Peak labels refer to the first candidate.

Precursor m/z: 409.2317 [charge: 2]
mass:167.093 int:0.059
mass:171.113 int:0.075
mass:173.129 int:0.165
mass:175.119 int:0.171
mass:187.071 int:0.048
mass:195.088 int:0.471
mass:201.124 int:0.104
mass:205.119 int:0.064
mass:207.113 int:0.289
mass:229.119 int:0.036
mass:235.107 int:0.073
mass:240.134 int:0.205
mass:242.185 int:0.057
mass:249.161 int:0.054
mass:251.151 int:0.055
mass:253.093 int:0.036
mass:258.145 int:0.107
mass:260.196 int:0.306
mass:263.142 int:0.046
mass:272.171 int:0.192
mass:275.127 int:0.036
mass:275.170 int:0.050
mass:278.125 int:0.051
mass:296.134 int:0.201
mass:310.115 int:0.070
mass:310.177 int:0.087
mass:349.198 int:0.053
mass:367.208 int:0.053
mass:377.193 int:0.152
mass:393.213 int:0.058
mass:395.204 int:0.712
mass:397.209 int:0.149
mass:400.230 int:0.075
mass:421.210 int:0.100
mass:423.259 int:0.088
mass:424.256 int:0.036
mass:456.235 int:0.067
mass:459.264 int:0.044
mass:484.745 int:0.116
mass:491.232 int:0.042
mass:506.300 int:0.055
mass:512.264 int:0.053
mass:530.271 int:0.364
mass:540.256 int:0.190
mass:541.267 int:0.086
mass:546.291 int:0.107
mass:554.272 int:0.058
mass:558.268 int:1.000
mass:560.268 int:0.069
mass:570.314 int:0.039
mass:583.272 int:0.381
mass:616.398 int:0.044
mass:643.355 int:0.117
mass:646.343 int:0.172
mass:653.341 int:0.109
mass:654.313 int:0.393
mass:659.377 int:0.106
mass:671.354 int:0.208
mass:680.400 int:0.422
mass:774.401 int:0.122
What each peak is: y2 +LK = 260.196, y3 +Y = 423.259, y6 +GTV = 680.400, b2 +HG = 195.088, b3 +T = 296.134, b4 +V = 395.204, b5 +Y = 558.268, b6 +L = 671.354, y2-H2O = 242.185, b3-H2O = 278.125, b4-H2O = 377.193, b5-H2O = 540.256, b6-H2O = 653.341, a2 = 167.093, a4 = 367.208, a5 = 530.271, a6 = 643.355, precursor-H2O++ = 400.230, internal TV-CO = 173.129, internal TV = 201.124, internal GTV-H2O = 240.134, internal GTV = 258.145, internal GTVY = 421.210
Leading candidate: HGTVYLK
Assignment confidence: confident
Modifications: none
Elemental formula: C38H60N10O10
Precursor error: -0.7 ppm
Explained intensity: 59%
Cleavages seen: 6 of 6
Protein: HTH deoR-type domain-containing protein (aq_2049, O67835)
Protein positions: 53-59
Measured neutral mass: 816.449 Da

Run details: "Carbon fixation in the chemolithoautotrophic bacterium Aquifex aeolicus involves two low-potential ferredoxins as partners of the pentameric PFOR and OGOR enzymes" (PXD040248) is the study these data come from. The sample was prepared from Aquifex aeolicus. Experimental condition: strain: VF5; material: cells; medium: SME mineral medium with thiosulfate under H2/CO2; time: late exponential phase; extract: total protein extract (5% SDS), S-Trap digestion. Digestion of the proteins employed trypsin. Data were collected with HCD fragmentation on Q Exactive.